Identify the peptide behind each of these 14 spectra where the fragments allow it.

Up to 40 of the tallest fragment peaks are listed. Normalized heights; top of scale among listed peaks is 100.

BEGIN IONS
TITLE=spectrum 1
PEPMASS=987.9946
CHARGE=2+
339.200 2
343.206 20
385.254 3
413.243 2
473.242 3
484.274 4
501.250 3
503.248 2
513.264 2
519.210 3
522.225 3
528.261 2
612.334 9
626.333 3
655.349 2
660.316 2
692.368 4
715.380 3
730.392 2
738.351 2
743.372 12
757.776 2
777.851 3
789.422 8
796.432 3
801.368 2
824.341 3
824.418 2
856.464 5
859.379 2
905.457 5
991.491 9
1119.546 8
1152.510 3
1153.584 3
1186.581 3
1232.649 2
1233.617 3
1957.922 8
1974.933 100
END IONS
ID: LVQ(+0.98)AAQMLQSDPYSVPAR 85%
Precursor error: -6.8 ppm
Cleavages seen: 9 of 17
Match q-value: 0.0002
Source protein: Vinculin (VCL, P18206)
Organism: Homo sapiens
Measured neutral mass: 1973.975 Da
Annotated peaks: {"y3": 343.206, "y6": 692.368, "y7": 789.422, "y9": 991.491, "y10": 1119.546, "y11": 1232.649, "b4": 413.243, "b5": 484.274, "b6": 612.334, "b7": 743.372, "b8": 856.464, "b11": 1186.581, "a7": 715.380, "internal-QMLQ": 501.250}

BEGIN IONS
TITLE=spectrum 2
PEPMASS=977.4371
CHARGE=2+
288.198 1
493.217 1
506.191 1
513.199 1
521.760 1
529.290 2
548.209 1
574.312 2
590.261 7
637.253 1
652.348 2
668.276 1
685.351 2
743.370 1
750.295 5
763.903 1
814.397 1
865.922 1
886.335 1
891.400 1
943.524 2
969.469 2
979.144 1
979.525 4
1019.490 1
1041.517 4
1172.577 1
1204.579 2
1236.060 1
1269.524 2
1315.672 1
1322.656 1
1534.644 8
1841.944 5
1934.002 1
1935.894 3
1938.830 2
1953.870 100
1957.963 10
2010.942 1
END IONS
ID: (+26.02)-FVFHQEQVYC(+57.02)PDC(+57.02)AK 80%
Measured neutral mass: 1952.860 Da
Annotated peaks: {"y5": 590.261, "y6": 750.295, "y10": 1269.524, "y12": 1534.644, "b5": 685.351, "b6": 814.397, "b8": 1041.517, "b9": 1204.579, "prec": 1953.870}

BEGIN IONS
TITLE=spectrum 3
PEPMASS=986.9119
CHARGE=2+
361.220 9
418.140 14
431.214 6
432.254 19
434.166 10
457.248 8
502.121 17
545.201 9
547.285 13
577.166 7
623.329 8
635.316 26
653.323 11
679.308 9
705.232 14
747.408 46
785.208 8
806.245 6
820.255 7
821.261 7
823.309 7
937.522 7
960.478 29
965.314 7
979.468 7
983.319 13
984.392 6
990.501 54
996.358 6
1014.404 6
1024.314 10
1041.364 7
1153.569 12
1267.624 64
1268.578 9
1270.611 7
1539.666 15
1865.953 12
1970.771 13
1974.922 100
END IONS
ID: NGFDQ(-17.03)C(+57.02)DYGWLSDASVR 70% / N(-17.03)GFDQC(+57.02)DYGWLSDASVR 5%
Measured neutral mass: 1971.809 Da
Annotated peaks (best match): {"y3": 361.220, "y4": 432.254, "y5": 547.285, "y7": 747.408, "y9": 990.501, "y10": 1153.569, "y11": 1268.578, "y13": 1539.666, "b4": 434.166, "b5": 545.201, "b6": 705.232, "b7": 820.255, "b8": 983.319, "b8-H2O": 965.314, "internal-DQ(-17.03)C(+57.02)D": 502.121}

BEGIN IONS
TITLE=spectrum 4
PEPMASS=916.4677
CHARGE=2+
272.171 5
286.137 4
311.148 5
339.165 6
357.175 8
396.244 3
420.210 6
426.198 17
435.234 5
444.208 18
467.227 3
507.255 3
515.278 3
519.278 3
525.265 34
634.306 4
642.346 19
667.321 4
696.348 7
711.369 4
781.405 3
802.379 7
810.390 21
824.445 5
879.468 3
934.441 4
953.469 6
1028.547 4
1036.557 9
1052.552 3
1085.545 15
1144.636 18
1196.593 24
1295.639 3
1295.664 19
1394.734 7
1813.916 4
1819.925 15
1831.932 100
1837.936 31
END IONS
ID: (+26.02)-HFLENLVTAFDVGSEK 40%
Measured neutral mass: 1830.921 Da
Annotated peaks: {"y4": 420.210, "y5": 519.278, "y6": 634.306, "b2": 311.148, "b5": 667.321, "b7": 879.468, "b11-H2O": 1295.639, "a3": 396.244, "prec": 1831.932}

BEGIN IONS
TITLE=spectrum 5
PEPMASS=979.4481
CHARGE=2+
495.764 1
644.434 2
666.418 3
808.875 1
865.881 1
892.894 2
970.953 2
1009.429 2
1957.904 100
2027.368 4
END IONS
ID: NLDSTTVAVHGEEIYC(+57.02)K and a sodium ion in place of a proton (+21.982 Da), position not fixed by the fragments 40%
Measured neutral mass: 1956.882 Da
Annotated peaks: {"y15^2+": 865.881, "prec-NH3^2+": 970.953, "prec": 1957.904}

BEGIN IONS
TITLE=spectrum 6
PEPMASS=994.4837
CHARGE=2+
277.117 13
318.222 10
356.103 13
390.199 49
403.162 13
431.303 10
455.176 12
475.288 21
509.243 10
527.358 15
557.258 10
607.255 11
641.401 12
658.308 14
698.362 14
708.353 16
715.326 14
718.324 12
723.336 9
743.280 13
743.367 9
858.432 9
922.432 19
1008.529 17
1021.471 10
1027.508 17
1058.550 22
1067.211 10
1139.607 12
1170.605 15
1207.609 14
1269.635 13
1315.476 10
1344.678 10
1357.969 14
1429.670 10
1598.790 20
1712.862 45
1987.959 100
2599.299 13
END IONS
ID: FELLGC(+57.02)ELN(-17.03)GC(+57.02)ANPLGLK 35%
Measured neutral mass: 1986.953 Da
Annotated peaks: {"y5": 527.358, "y6": 641.401, "y11": 1139.607, "y15": 1598.790, "b2": 277.117, "b3": 390.199, "prec": 1987.959}

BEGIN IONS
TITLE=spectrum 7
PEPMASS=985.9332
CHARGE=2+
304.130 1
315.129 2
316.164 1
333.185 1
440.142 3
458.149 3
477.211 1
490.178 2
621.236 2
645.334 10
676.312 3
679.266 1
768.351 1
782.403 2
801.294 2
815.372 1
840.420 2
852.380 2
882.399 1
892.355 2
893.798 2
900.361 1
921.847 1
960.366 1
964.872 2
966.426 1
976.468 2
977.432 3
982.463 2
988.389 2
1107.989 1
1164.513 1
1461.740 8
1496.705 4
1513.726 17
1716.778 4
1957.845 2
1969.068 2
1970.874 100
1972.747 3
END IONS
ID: (+26.02)-NDSDPTYGQQGHPNTWK 35%
Measured neutral mass: 1969.852 Da
Annotated peaks: {"y5": 645.334, "y6": 782.403, "y13": 1513.726, "b4": 458.149, "y2-NH3": 316.164, "y13-NH3": 1496.705, "b4-H2O": 440.142, "b7-H2O": 801.294, "a3": 315.129, "prec-NH3^2+": 977.432, "prec": 1970.874, "internal-YGQQ": 477.211}

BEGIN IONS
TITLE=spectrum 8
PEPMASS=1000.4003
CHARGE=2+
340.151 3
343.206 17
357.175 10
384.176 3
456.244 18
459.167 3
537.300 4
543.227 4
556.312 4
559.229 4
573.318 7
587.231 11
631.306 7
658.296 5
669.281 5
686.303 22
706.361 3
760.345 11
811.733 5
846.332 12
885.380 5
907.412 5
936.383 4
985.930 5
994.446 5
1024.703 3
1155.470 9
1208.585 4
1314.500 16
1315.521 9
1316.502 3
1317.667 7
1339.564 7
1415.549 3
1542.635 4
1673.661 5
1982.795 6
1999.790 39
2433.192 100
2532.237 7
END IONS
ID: N(+0.98)N(+0.98)VEQVC(+57.02)C(+57.02)SFEC(+57.02)QPAR 85% / NN(+0.98)VEQ(+0.98)VC(+57.02)C(+57.02)SFEC(+57.02)QPAR 10%
Precursor error: -0.5 ppm
Cleavages seen: 10 of 15
Source protein: Collagen alpha-1(VI) chain (COL6A1, P12109)
Organism: Homo sapiens
Measured neutral mass: 1998.786 Da
Annotated peaks (best match): {"y3": 343.206, "y5": 631.306, "y6": 760.345, "y7": 907.412, "y8": 994.446, "y10": 1314.500, "y14^2+": 885.380, "b4": 459.167, "b5": 587.231, "b6": 686.303, "b7": 846.332, "b6-NH3": 669.281, "prec": 1999.790, "internal-VEQV": 456.244}

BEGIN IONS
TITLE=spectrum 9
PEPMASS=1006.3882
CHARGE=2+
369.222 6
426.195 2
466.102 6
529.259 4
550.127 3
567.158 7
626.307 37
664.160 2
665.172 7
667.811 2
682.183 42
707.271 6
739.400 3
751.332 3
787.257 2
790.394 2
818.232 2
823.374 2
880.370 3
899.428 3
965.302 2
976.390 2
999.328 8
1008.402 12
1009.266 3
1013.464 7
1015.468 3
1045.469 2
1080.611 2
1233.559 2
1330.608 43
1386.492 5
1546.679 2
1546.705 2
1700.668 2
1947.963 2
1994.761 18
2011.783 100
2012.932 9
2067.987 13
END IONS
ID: C(+119.00)ENTDPGYNC(+57.02)LPC(+57.02)PPR 85%
Precursor error: -3.7 ppm
Cleavages seen: 10 of 15
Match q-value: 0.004
Source protein: Thrombospondin-1 (THBS1, P07996)
Organism: Homo sapiens
Measured neutral mass: 2010.762 Da
Annotated peaks: {"y3": 369.222, "y4": 529.259, "y5": 626.307, "y6": 739.400, "y7": 899.428, "y8": 1013.464, "y10": 1233.559, "y11": 1330.608, "y13": 1546.679, "b3": 466.102, "b4": 567.158, "b5": 682.183, "b8": 999.328, "b11": 1386.492, "b4-NH3": 550.127, "b5-H2O": 664.160, "b7-H2O": 818.232, "prec": 2011.783}

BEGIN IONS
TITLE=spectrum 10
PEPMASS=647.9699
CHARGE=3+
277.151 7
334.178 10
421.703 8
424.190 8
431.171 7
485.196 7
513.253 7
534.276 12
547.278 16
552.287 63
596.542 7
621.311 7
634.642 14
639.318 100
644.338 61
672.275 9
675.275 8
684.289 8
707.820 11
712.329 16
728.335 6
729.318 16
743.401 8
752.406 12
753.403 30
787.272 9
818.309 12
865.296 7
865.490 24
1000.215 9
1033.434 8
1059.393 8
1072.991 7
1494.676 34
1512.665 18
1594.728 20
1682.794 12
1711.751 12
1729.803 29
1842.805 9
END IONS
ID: VNN(+0.98)GGC(+57.02)SNLC(+57.02)LLSPGGGHK 45% / VNNGGC(+57.02)SN(+0.98)LC(+57.02)LLSPGGGHK 20% / VN(+0.98)NGGC(+57.02)SNLC(+57.02)LLSPGGGHK 15%
Source protein: Prolow-density lipoprotein receptor-related protein 1 (LRP1, Q07954)
Organism: Homo sapiens
Measured neutral mass: 1940.888 Da
Annotated peaks (best match): {"y6": 552.287, "y7": 639.318, "y8": 752.406, "y9": 865.490, "y18": 1842.805, "y7-H2O": 621.311, "y17-NH3": 1711.751, "b8-NH3": 787.272, "b10-H2O": 1059.393}

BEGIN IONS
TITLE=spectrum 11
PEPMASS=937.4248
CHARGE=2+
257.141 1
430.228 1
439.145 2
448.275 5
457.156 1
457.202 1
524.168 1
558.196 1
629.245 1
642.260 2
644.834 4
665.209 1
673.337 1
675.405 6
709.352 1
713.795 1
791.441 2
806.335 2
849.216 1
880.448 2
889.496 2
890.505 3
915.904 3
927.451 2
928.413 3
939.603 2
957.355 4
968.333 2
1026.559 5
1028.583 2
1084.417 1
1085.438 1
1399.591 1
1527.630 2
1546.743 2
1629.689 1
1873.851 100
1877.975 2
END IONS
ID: D(-18.01)TEEEDFHVDQVTTVK 40% / DT(-18.01)EEEDFHVDQVTTVK 40% / DTE(-18.01)EEDFHVDQVTTVK 10%
Source protein: Alpha-1-antitrypsin (SERPINA1, P01009)
Organism: Homo sapiens
Measured neutral mass: 1872.835 Da
Annotated peaks (best match): {"y4": 448.275, "y6": 675.405, "y8": 889.496, "y9": 1026.559, "y11^2+": 644.834, "y12^2+": 709.352, "y13": 1546.743, "b4": 457.156, "b9": 1084.417, "b12^2+": 713.795, "b13": 1527.630, "b4-H2O": 439.145, "b14-NH3^2+": 806.335, "prec-H2O^2+": 928.413, "prec": 1873.851, "internal-QVTT": 430.228}

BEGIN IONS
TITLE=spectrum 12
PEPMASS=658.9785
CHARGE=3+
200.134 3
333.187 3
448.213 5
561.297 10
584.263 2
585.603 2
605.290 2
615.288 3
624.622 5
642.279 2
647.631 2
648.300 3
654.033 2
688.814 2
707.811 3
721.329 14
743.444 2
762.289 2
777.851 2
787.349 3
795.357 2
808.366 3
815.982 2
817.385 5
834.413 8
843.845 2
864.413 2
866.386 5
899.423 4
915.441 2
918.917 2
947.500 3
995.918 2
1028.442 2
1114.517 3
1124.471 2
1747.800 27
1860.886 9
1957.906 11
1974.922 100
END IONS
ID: NLNEKDYELLC(+57.02)LDGTR + a sodium ion in place of a proton (+21.982 Da) (site open) 90%
Source protein: Serotransferrin (TF, P02787)
Organism: Homo sapiens
Measured neutral mass: 1973.914 Da
Annotated peaks: {"y3": 333.187, "y4": 448.213, "y5": 561.297, "y6": 721.329, "y7": 834.413, "y8": 947.500, "y11^2+": 688.814, "y13^2+": 817.385, "y14": 1747.800, "y15": 1860.886, "b8": 1028.442, "b11^2+": 707.811, "y13-H2O^2+": 808.366, "b9-NH3": 1124.471, "prec": 1974.922}

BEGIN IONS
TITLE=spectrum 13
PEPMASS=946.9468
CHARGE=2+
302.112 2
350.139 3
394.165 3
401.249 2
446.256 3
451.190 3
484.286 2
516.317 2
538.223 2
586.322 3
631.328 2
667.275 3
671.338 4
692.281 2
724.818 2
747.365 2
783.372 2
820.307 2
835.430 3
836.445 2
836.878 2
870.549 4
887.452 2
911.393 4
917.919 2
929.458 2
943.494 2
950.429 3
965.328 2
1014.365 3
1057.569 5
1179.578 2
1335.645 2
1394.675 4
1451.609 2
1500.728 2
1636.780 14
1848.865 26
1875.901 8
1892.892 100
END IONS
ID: (+26.02)-TEHGSEMLFFGNAIEGK 85%
Precursor error: +0.8 ppm
Cleavages seen: 8 of 16
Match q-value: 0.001
Source protein: Apolipoprotein B-100 (APOB, P04114)
Organism: Homo sapiens
Measured neutral mass: 1891.879 Da
Annotated peaks: {"y4": 446.256, "y8": 835.430, "y15": 1636.780, "b3": 394.165, "b4": 451.190, "b5": 538.223, "b6": 667.275, "b8": 911.393, "y7-NH3": 671.338, "b15-NH3^2+": 836.878}

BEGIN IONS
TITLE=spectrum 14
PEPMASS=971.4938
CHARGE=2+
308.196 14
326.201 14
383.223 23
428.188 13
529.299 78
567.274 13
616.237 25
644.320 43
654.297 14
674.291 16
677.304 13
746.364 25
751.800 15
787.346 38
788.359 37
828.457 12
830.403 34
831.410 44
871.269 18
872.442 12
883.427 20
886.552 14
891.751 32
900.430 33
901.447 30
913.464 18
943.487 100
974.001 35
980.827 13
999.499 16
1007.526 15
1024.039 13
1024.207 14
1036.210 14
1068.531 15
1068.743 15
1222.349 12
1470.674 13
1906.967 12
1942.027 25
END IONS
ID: (+26.02)-ISVGSDSDLVIWDPDAVK 40%
Measured neutral mass: 1940.973 Da
Annotated peaks: {"y5": 529.299, "y6": 644.320, "y7": 830.403, "y8": 943.487, "b8": 787.346, "b9": 900.430, "b10": 999.499, "b3-H2O": 308.196, "b6-H2O": 567.274}

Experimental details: This sample is of Homo sapiens origin. The digesting enzyme was trypsin. Measurements were performed with timsTOF Pro as the instrument. The software merged each recognised isotope cluster into one peak at charge 1.